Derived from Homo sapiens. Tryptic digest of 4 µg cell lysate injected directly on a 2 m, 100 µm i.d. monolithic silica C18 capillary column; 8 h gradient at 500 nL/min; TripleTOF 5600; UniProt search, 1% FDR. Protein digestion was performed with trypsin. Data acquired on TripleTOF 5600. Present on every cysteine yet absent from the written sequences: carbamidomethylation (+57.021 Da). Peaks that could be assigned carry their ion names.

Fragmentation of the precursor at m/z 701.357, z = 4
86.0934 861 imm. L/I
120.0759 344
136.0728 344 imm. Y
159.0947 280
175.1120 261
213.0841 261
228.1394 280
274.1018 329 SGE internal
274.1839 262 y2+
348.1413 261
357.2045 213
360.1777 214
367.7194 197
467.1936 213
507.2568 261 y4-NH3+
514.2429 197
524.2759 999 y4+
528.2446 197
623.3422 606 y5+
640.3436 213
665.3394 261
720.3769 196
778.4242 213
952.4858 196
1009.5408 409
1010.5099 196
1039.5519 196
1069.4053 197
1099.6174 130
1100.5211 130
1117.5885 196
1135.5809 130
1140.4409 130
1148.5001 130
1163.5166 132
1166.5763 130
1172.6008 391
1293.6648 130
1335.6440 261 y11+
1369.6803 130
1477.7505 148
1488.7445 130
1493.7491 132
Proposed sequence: INQANSPDLLSVSQYYSGELVSYVR (confidence 90%)
Mods: none | Formula: C124H192N32O42 | Share of listed intensity explained: 35% | Source protein: WASH complex subunit 5 (WASHC5, Q12768) | Residues: 600-624 | Protein's organism: Homo sapiens | Neutral mass: 2801.399 Da | Residues the ladder does not order: I1-Q14, Y15-L20, S22-Y23, V24-R25